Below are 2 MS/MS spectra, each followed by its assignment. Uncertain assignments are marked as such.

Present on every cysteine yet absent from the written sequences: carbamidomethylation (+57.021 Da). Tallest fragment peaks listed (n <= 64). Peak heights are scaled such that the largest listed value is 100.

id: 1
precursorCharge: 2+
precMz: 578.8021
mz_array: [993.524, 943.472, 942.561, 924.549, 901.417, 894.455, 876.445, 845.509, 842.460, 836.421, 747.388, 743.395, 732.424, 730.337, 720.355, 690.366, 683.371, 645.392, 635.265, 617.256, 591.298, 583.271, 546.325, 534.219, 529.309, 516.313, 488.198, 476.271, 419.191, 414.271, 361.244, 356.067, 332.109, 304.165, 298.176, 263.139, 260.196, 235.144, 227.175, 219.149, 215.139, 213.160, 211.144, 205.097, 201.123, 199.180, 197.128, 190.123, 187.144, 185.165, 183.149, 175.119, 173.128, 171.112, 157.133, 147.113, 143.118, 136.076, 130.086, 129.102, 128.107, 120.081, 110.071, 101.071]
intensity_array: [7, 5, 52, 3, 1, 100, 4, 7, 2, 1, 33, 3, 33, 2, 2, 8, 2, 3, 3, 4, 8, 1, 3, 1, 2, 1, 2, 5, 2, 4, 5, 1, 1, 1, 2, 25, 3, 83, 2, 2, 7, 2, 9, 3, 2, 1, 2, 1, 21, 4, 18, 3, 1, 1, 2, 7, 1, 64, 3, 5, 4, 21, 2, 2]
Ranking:
1) YVFGVDDTIK	likely
2) YVFGVDDTLK	unlikely
These differ only by I and L, which have the same mass.
Neutral mass: 1155.590 Da
Marked peaks for the leading candidate:
- 147.113: y1
- 260.196: y2
- 361.244: y3
- 476.271: y4
- 591.298: y5
- 690.366: y6
- 747.388: y7
- 894.455: y8
- 993.524: y9
- 263.139: b2
- 129.102: y1-H2O
- 130.086: y1-NH3
- 876.445: y8-H2O
- 235.144: a2
- 187.144: int TI-CO
- 197.128: int TI-H2O
- 205.097: int FG
- 215.139: int TI
- 304.165: int VFG
- 332.109: int DDT
- 419.191: int FGVD
- 120.081: imm F
- 136.076: imm Y

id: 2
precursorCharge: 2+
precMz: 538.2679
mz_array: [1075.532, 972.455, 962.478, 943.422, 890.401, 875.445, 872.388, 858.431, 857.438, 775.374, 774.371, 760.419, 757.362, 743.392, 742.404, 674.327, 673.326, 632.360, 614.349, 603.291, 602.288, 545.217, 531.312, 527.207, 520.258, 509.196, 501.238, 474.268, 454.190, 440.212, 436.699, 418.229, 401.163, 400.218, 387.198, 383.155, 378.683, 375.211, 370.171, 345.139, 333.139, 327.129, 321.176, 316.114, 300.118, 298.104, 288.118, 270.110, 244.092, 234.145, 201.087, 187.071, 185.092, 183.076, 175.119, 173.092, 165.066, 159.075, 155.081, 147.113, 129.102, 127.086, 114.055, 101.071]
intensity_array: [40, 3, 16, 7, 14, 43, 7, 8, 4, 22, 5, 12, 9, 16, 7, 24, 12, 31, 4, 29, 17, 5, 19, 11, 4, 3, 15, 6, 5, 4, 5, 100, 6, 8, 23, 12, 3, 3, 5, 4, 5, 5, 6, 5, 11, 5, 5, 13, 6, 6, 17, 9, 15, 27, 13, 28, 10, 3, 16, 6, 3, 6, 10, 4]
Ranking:
1) [+42.0106]-ASDQTLPSSK	likely
Neutral mass: 1074.521 Da
Marked peaks:
- 147.113: y1
- 234.145: y2
- 321.176: y3
- 418.229: y4
- 531.312: y5
- 632.360: y6
- 760.419: y7
- 875.445: y8
- 962.478: y9
- 114.055: b1
- 201.087: b2
- 316.114: b3
- 545.217: b5
- 129.102: y1-H2O
- 400.218: y4-H2O
- 614.349: y6-H2O
- 742.404: y7-H2O
- 743.392: y7-NH3
- 857.438: y8-H2O
- 183.076: b2-H2O
- 298.104: b3-H2O
- 527.207: b5-H2O
- 173.092: a2
- 288.118: a3
- 185.092: int PS
- 244.092: int DQ
- 327.129: int DQT-H2O
- 345.139: int DQT
- 101.071: imm Q

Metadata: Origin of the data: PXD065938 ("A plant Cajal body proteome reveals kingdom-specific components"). The sample material stems from Nicotiana benthamiana. The protease here was trypsin. The software merged each recognised isotope cluster into one peak at charge 1.